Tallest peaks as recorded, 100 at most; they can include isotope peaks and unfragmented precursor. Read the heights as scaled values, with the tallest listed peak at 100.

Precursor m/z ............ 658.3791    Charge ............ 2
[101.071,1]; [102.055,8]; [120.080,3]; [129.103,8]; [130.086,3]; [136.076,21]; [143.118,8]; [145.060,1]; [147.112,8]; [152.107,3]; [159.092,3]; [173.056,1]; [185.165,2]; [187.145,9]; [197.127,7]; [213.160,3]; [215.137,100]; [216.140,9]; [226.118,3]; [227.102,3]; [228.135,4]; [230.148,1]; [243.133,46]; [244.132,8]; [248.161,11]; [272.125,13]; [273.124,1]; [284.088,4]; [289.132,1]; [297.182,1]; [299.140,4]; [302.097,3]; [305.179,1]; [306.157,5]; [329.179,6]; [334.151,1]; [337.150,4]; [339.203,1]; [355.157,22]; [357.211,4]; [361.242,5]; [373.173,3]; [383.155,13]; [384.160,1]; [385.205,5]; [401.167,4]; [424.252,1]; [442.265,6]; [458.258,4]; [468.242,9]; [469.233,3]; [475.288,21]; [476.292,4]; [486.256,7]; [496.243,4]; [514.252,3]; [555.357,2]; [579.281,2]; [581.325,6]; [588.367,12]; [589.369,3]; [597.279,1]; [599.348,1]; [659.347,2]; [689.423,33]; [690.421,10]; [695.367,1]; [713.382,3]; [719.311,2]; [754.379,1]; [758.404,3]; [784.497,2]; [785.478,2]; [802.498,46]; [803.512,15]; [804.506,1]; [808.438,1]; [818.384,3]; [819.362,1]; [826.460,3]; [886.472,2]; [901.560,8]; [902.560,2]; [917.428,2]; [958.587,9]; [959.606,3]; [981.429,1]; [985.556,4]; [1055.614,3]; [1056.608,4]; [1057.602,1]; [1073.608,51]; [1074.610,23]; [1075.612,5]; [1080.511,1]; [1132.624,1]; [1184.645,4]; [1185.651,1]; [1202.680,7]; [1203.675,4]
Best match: LEN[Deamidated]GVLTINLTK (prob. 0.99)
Formula: C58H102N14O20
Precursor error: +3.2 ppm
Share of listed intensity explained: 71%
Precursor neutral mass: 1314.744 Da
Residues the ladder does not order: none
Peaks accounted for:
m/z 102.055: imm. E
m/z 129.103: y1-18
m/z 130.086: y1-17
m/z 145.060: internal-N[Deamidated]G-28
m/z 147.112: y1
m/z 173.056: internal-N[Deamidated]G
m/z 185.165: internal-VL-28
m/z 213.160: internal-VL
m/z 215.137: a2
m/z 216.140: a2 13C
m/z 228.135: internal-IN
m/z 230.148: y2-18
m/z 243.133: b2
m/z 248.161: y2
m/z 272.125: internal-N[Deamidated]GV
m/z 284.088: internal-EN[Deamidated]G-18
m/z 302.097: internal-EN[Deamidated]G
m/z 329.179: internal-TIN
m/z 361.242: y3
m/z 385.205: internal-N[Deamidated]GVL
m/z 401.167: internal-EN[Deamidated]GV
m/z 442.265: internal-LTIN
m/z 458.258: y4-17
m/z 475.288: y4
m/z 476.292: y4 13C
m/z 486.256: a5
m/z 496.243: b5-18
m/z 514.252: b5
m/z 588.367: y5
m/z 589.369: y5 13C
m/z 689.423: y6
m/z 690.421: y6 13C
m/z 784.497: y7-18
m/z 785.478: y7-17
m/z 802.498: y7
m/z 901.560: y8
m/z 902.560: y8 13C
m/z 958.587: y9
m/z 1055.614: y10-18
m/z 1056.608: y10-17
m/z 1073.608: y10
m/z 1074.610: y10 13C
m/z 1075.612: y10 13C2
m/z 1184.645: y11-18
m/z 1185.651: y11-18 13C
m/z 1202.680: y11
m/z 1203.675: y11 13C

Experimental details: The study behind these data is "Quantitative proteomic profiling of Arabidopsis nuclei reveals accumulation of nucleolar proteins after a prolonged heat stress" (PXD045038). The sample comes from Arabidopsis thaliana. Enzymatic digestion was performed using trypsin. Data acquired on Q Exactive Plus.